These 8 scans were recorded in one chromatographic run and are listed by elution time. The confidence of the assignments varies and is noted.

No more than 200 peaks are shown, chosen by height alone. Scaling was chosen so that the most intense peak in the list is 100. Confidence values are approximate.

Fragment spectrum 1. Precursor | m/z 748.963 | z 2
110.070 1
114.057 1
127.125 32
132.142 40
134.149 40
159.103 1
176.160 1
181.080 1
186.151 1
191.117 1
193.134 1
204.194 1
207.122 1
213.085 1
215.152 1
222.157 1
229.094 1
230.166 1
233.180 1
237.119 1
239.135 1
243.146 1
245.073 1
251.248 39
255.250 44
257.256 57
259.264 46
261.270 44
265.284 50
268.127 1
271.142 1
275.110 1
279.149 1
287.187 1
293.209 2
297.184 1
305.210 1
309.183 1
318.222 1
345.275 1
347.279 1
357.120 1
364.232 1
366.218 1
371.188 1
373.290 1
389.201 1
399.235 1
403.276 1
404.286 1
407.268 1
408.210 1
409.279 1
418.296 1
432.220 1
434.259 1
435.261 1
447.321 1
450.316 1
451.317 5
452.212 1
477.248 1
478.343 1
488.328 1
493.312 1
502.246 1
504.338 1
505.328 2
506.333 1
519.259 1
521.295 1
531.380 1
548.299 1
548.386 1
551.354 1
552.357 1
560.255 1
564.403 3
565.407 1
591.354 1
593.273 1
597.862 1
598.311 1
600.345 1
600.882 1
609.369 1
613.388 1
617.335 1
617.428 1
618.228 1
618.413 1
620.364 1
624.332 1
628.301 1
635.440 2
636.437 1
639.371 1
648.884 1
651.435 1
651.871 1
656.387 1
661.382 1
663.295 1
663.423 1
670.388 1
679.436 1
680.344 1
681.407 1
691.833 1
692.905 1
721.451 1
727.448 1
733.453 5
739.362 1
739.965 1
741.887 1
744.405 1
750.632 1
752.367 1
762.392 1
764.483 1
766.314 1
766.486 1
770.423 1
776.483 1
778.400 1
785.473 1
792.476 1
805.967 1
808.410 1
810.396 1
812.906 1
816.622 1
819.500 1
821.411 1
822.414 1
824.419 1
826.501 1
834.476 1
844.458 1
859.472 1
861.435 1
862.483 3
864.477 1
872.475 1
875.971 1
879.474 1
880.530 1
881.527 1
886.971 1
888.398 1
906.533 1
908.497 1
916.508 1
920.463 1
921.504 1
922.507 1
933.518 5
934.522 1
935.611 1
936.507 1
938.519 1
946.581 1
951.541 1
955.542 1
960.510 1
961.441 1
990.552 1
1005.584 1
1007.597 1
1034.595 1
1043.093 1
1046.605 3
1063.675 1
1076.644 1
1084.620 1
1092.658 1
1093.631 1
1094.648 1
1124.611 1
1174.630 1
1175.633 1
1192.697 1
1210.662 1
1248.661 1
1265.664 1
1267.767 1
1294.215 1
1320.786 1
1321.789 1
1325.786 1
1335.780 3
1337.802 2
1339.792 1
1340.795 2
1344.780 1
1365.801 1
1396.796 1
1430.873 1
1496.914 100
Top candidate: [+304.2071]-TDEIVALK[+304.2071]
Assignment confidence: toss-up, 60%
Close rivals: [+304.2071]-AIGRC[+57.0215]AIK[+304.2071], long shot, 10%; something else, long shot, 30%
Annotation for the leading candidate: reporter ion 127.125, reporter ion 132.142, reporter ion 134.149, y1+ 451.317, y2+ 564.403, y2+ isotope 565.407, y3-H2O+ 617.428, y3-NH3+ 618.413, y3+ 635.440, b5+ 862.483, b6+ 933.518, b6+ isotope 934.522, b7+ 1046.605, p+ 1496.914

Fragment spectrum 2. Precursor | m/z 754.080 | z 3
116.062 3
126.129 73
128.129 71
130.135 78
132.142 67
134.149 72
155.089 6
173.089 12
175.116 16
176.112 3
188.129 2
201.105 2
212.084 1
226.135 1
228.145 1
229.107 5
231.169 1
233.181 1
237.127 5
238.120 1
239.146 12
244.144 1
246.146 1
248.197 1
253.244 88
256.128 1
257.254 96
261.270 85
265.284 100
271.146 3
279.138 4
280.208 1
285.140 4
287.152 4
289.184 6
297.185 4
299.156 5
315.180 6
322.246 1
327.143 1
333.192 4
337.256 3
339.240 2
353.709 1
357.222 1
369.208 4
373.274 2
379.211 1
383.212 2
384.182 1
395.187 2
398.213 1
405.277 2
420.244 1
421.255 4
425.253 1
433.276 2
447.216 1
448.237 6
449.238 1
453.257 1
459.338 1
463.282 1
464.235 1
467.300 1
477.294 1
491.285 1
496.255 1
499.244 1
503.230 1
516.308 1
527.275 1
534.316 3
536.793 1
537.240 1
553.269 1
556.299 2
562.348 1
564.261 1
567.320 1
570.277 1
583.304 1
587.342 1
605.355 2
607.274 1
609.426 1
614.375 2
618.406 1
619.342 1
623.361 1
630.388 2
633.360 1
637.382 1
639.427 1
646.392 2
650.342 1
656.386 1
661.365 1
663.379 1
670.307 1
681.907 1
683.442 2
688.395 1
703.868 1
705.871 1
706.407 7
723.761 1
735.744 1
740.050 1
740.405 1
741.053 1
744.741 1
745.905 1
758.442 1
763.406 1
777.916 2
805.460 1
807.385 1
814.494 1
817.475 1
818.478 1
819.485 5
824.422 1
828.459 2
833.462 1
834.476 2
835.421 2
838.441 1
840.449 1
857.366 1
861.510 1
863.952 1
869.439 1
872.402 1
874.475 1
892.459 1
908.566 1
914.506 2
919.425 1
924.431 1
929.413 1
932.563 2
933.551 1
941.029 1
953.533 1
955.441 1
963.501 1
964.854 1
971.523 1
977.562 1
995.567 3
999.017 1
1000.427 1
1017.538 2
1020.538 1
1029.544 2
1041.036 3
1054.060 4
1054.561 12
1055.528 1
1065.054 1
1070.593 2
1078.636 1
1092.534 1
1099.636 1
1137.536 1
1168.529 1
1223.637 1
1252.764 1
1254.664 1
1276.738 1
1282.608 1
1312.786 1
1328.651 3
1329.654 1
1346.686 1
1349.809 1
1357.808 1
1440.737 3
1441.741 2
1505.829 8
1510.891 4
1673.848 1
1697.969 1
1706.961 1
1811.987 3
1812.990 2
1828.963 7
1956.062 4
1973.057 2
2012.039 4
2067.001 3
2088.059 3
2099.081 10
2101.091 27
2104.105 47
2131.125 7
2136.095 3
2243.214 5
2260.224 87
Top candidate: [+304.2071]-QTATILSMDK[+304.2071]DC[+57.0215]LR
Assignment confidence: very likely, 90%
Close rivals: -
Annotation: reporter ion 126.129, reporter ion 128.129, reporter ion 130.135, reporter ion 132.142, reporter ion 134.149, y1+ 175.116, a1+ 405.277, b1+ 433.276, y3+ 448.237, y3+ isotope 449.238, b2-H2O+ 516.308, b2+ 534.316, b3-H2O+ 587.342, b3+ 605.355, b4-H2O+ 688.395, b4+ 706.407, y10++ 777.916, b5+ 819.485, y11++ 828.459, y12++ 863.952, b6+ 932.563, y5-H2O+ 977.562, y5+ 995.567, y7-H2O+ 1223.637, y8+ 1328.651, y8+ isotope 1329.654, b10+ 1697.969, b12+ 1973.057, p+ 2260.224

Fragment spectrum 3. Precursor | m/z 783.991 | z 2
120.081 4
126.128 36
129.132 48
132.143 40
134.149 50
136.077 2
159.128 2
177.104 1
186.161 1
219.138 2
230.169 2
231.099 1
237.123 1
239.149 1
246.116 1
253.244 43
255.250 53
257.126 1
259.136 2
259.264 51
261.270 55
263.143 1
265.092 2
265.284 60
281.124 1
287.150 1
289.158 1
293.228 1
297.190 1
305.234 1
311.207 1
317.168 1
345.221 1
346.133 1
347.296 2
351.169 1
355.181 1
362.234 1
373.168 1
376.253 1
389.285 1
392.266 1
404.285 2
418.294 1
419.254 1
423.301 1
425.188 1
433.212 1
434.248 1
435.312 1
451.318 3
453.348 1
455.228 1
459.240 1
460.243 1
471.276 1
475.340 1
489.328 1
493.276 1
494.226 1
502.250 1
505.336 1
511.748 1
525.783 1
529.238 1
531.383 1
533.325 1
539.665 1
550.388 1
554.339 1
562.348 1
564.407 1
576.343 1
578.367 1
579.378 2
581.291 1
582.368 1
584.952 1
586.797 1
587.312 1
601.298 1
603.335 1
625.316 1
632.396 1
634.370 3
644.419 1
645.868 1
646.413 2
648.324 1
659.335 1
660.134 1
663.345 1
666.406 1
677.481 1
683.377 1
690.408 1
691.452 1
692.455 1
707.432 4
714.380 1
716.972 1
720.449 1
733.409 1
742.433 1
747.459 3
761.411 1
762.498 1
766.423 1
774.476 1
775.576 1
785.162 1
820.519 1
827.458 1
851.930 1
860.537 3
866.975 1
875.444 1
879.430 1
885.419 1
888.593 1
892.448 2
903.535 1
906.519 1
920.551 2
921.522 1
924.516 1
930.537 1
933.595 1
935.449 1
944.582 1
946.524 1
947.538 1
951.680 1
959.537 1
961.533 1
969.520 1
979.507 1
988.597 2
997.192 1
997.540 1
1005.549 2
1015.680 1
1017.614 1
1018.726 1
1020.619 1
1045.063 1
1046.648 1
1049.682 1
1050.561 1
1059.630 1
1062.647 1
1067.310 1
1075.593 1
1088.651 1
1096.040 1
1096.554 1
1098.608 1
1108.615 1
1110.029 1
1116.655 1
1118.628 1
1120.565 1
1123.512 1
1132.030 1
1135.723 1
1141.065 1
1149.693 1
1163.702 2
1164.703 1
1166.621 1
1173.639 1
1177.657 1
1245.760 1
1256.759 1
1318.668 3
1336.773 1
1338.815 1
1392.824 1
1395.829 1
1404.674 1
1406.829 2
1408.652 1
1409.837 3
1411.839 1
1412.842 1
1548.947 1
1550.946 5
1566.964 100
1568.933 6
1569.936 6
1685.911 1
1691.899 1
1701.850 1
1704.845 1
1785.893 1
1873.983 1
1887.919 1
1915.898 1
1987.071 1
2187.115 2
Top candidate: [+304.2071]-VTELLQQK[+304.2071]
Assignment confidence: very likely, 90%
Close rivals: -
Annotation: reporter ion 126.128, reporter ion 129.132, reporter ion 132.143, reporter ion 134.149, b1+ 404.285, y1+ 451.318, b2+ 505.336, y2-NH3+ 562.348, y2+ 579.378, b3+ 634.370, y3-NH3+ 690.408, y3+ 707.432, b4+ 747.459, y4+ 820.519, b5+ 860.537, y5+ 933.595, b6+ 988.597, y6+ 1062.647, b7+ 1116.655, y7+ 1163.702, y7+ isotope 1164.703, p+ 1566.964

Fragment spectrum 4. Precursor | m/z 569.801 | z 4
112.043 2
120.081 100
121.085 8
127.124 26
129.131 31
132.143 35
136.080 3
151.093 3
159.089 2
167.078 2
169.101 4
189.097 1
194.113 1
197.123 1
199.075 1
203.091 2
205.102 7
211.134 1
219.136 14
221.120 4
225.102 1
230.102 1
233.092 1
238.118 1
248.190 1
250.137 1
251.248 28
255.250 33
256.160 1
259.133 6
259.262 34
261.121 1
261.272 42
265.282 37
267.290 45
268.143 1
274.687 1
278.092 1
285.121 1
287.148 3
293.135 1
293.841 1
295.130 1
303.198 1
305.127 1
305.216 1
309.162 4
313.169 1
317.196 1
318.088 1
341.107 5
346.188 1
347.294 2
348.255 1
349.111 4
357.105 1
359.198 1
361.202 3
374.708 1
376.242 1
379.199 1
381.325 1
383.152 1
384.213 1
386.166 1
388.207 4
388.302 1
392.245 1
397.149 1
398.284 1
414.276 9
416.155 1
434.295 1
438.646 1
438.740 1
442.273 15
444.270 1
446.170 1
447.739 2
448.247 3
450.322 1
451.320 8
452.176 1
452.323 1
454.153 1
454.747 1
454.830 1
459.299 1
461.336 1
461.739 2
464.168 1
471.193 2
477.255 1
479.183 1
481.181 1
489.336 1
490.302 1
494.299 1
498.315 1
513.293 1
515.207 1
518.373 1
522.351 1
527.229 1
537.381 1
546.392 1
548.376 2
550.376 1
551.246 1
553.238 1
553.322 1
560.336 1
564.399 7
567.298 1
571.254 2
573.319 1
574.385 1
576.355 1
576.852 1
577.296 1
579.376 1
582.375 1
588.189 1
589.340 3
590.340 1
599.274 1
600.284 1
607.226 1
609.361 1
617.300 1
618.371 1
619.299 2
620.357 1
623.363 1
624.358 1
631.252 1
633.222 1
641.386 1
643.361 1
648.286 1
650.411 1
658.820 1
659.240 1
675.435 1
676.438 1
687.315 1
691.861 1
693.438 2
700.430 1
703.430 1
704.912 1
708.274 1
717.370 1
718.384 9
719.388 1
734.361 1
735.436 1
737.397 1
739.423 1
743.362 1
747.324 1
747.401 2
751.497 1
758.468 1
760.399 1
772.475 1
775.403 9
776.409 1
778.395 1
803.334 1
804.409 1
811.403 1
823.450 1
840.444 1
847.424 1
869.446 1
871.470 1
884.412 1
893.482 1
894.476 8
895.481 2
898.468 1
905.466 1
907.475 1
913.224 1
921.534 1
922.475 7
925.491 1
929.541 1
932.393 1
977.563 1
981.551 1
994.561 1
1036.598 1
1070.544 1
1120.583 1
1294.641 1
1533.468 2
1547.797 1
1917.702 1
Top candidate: [+304.2071]-HFEGFPTDSNFELK[+304.2071]
Assignment confidence: near certain, 99%
Close rivals: -
Annotation: imm F 120.081, imm F isotope 121.085, reporter ion 127.124, reporter ion 129.131, reporter ion 132.143, whole tag 305.216, b4-H2O++ 379.199, b4++ 388.207, a1+ 414.276, y1-NH3+ 434.295, b1+ 442.273, y1+ 451.320, y1+ isotope 452.323, b5++ 461.739, int. PTDSN 515.207, y2-H2O+ 546.392, y2+ 564.399, b2+ 589.340, b2+ isotope 590.340, y3-H2O+ 675.435, y3-H2O+ isotope 676.438, y3+ 693.438, b3+ 718.384, b3+ isotope 719.388, b4+ 775.403, b4+ isotope 776.409, a5+ 894.476, a5+ isotope 895.481, b5+ 922.475, b7+ 1120.583

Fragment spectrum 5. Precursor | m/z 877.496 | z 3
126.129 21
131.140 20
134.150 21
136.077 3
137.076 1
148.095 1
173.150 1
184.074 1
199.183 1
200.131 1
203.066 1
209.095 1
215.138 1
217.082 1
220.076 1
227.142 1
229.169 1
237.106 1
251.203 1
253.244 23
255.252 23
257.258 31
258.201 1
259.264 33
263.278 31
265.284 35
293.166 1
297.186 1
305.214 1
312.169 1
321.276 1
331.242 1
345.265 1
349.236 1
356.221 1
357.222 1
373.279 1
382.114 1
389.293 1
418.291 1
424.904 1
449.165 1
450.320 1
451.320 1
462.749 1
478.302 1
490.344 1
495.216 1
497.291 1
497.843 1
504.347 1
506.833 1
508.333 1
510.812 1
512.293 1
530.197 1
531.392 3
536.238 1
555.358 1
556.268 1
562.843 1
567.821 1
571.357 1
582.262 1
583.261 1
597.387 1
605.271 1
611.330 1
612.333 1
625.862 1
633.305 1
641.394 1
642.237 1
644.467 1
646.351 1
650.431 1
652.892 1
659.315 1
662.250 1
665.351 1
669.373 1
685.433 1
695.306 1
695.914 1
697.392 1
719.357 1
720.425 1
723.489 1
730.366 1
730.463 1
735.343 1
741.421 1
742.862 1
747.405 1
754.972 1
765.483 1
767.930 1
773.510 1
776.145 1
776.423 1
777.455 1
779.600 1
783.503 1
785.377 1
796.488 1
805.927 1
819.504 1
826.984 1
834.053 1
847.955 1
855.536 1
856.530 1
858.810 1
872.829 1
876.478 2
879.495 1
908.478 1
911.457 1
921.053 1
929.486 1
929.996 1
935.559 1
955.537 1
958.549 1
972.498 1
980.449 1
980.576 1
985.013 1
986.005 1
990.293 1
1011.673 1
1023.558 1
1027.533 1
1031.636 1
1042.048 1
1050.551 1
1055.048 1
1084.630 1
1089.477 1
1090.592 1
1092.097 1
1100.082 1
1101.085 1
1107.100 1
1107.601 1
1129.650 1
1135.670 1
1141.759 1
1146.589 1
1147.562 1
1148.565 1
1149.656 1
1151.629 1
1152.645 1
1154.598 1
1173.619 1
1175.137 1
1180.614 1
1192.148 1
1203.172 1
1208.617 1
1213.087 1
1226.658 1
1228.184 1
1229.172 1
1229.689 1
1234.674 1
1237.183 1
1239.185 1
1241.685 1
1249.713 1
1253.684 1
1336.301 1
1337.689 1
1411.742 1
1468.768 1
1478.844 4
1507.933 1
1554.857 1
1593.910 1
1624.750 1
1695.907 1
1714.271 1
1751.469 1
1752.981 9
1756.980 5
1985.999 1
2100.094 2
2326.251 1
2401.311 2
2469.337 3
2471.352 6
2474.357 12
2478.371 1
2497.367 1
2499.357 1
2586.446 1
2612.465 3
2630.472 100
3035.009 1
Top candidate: [+304.2071]-LLLEYTDSSYEEK[+304.2071]K[+304.2071]
Assignment confidence: toss-up, 60%
Close rivals: something else, toss-up, 40%
Annotation: reporter ion 126.129, reporter ion 131.140, reporter ion 134.150, imm Y 136.077, whole tag 305.214, b1+ 418.291, y3++ 506.833, b2+ 531.392, y4-NH3++ 562.843, y4++ 571.357, b3+ 644.467, y5++ 652.892, b4+ 773.510, y9++ 847.955, y10++ 929.486, y10++ isotope 929.996, y11-H2O++ 985.013, y12-NH3++ 1042.048, y12++ 1050.551, b13++ 1090.592, y13++ 1107.100, y13++ isotope 1107.601, b7+ 1152.645, y7+ 1478.844, y12+ 2100.094, p+ 2630.472

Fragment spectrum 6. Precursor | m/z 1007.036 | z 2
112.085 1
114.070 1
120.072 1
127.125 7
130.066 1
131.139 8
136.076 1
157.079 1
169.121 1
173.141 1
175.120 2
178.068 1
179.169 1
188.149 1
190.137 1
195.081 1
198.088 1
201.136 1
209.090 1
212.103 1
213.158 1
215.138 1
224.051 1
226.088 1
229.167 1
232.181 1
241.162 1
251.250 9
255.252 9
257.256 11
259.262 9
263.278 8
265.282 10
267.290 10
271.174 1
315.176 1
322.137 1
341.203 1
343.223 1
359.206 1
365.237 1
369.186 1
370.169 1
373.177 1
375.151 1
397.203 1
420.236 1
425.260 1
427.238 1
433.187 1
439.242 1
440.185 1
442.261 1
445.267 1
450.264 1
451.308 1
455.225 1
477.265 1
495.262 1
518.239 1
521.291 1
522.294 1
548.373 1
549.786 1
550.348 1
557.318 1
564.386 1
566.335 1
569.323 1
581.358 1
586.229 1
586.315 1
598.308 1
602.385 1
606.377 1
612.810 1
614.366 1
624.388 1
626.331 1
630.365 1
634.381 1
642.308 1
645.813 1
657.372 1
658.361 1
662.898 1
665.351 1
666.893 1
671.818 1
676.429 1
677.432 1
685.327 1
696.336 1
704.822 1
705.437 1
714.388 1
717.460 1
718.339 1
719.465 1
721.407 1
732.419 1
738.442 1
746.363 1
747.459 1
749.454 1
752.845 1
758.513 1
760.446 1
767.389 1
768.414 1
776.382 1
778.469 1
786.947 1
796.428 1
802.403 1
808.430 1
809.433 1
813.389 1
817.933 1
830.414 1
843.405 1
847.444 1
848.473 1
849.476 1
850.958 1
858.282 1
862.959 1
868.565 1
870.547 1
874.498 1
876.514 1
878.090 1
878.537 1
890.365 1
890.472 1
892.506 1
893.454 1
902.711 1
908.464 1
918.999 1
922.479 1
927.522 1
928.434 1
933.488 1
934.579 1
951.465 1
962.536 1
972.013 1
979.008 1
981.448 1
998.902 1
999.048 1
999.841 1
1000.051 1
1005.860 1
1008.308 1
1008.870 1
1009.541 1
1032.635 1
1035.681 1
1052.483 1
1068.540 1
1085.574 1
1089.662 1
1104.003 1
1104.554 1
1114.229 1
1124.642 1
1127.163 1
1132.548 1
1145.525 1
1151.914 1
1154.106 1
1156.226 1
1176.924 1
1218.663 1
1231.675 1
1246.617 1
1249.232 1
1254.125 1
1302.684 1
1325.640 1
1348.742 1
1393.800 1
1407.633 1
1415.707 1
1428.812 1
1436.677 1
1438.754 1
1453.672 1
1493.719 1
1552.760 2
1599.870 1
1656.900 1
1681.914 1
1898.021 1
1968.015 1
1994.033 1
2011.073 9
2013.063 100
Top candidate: [+304.2071]-DTLLTLAGC[+57.0215]TPYEVR
Assignment confidence: toss-up, 60%
Close rivals: something else, toss-up, 40%
Annotation: reporter ion 127.125, reporter ion 131.139, imm Y 136.076, y1+ 175.120, b1+ 420.236, y9-NH3++ 518.239, b2+ 521.291, b2+ isotope 522.294, a3+ 606.377, b3+ 634.381, a4+ 719.465, b4+ 747.459, y8+ 981.448, b7+ 1032.635, y9+ 1052.483, b8+ 1089.662, b9-H2O+ 1231.675, p+ 2013.063

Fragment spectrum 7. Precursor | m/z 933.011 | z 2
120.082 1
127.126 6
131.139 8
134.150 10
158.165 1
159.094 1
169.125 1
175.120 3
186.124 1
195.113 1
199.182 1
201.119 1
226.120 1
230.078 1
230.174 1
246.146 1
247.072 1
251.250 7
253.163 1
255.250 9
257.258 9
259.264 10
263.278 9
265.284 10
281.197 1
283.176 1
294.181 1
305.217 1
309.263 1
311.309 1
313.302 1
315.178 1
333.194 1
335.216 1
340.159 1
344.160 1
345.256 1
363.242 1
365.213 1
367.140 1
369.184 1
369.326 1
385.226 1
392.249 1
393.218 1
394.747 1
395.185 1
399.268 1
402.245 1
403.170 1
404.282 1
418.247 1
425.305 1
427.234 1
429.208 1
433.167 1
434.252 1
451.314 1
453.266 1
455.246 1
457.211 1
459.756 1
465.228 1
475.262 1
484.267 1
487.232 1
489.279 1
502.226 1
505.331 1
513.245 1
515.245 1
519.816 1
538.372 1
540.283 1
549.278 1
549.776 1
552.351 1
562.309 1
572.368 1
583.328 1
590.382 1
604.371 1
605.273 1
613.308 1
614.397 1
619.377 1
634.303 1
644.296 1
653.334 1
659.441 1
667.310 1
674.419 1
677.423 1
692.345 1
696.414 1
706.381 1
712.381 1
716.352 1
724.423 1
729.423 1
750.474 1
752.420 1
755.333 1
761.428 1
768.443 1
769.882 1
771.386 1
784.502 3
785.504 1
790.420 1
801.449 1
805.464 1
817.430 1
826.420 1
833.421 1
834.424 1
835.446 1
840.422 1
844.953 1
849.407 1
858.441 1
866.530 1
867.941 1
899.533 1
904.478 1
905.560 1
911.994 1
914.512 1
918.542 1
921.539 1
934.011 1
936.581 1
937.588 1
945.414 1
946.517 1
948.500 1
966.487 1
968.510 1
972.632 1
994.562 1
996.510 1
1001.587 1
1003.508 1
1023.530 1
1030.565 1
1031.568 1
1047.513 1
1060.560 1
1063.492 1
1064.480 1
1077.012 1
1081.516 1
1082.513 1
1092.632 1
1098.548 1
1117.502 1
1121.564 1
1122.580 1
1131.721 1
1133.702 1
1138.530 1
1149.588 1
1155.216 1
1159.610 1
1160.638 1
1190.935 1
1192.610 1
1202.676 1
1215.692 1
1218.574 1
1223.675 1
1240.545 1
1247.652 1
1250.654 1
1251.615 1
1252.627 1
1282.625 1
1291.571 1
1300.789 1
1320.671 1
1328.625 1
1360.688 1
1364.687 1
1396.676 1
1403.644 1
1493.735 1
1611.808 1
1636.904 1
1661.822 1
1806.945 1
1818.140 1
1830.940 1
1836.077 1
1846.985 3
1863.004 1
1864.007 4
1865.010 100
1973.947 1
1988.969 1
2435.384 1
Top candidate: [+304.2071]-SLNSEMDGILVNLR
Assignment confidence: toss-up, 60%
Close rivals: something else, toss-up, 40%
Annotation: reporter ion 127.126, reporter ion 131.139, reporter ion 134.150, y1+ 175.120, whole tag 305.217, y3-NH3+ 385.226, b1+ 392.249, y3+ 402.245, b2+ 505.331, y5+ 614.397, b3+ 619.377, y7+ 784.502, y7+ isotope 785.504, b5-H2O+ 817.430, b5+ 835.446, y8+ 899.533, b6+ 966.487, y9+ 1030.565, y9+ isotope 1031.568, b7-H2O+ 1063.492, b7-NH3+ 1064.480, b7+ 1081.516, b7+ isotope 1082.513, b8+ 1138.530, y10+ 1159.610, b9+ 1251.615, b9+ isotope 1252.627, y12+ 1360.688, b10+ 1364.687, p+ 1865.010

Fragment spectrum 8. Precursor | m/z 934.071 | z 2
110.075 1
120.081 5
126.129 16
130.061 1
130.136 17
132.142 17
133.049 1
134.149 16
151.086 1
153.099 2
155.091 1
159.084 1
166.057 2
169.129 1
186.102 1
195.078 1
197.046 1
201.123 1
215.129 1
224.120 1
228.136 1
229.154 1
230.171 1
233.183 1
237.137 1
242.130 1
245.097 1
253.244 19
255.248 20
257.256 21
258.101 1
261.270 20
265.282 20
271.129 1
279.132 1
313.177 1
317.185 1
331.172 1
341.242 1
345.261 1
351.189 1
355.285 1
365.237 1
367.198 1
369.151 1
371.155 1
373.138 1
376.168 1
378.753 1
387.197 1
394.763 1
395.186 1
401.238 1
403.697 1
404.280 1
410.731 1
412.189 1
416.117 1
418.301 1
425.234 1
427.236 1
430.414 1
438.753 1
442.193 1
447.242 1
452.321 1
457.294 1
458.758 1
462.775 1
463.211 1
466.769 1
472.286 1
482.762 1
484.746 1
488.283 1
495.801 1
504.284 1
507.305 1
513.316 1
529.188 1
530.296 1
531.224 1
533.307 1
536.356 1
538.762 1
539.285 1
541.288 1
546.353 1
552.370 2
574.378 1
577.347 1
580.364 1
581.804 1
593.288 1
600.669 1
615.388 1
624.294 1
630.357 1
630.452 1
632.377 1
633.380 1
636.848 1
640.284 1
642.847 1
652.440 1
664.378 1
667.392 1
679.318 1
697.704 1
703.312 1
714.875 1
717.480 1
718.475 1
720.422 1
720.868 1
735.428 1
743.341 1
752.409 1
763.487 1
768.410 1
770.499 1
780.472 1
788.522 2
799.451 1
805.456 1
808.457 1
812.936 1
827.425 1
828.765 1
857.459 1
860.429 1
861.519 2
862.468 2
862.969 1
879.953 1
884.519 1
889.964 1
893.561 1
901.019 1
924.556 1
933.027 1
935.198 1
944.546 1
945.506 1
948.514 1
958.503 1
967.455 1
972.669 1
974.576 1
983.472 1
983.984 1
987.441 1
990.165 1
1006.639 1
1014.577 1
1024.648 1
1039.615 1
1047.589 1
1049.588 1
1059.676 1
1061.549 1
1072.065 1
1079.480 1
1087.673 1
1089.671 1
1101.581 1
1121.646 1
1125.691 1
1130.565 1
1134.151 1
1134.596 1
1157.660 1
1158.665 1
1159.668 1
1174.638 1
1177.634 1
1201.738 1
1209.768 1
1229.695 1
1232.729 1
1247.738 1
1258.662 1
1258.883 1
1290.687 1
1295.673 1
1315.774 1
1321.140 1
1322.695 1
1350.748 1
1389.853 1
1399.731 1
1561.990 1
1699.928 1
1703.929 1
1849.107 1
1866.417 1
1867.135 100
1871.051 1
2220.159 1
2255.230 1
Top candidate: [+304.2071]-LQSLDLLLDTK[+304.2071]
Assignment confidence: very likely, 90%
Close rivals: -
Annotation: reporter ion 126.129, reporter ion 130.136, reporter ion 132.142, reporter ion 134.149, b1+ 418.301, b2+ 546.353, y2+ 552.370, b3-H2O+ 615.388, y3+ 667.392, y4+ 780.472, y5+ 893.561, b6+ 974.576, y6+ 1006.639, a7+ 1059.676, b7+ 1087.673, b9+ 1315.774, p+ 1867.135

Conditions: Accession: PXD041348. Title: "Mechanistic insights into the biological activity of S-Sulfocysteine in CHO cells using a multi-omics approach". Sample from Cricetulus griseus. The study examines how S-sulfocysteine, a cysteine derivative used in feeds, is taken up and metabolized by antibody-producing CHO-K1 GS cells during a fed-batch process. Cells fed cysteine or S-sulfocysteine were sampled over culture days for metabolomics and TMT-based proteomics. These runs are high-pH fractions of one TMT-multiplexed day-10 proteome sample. Recorded for this sample: run type: fraction series; strain: CHO-K1 GS; material: cells; extract: tryptic peptides, high pH reversed-phase fraction; fraction: fraction 3. enzyme=trypsin. MS instrument: timsTOF Pro.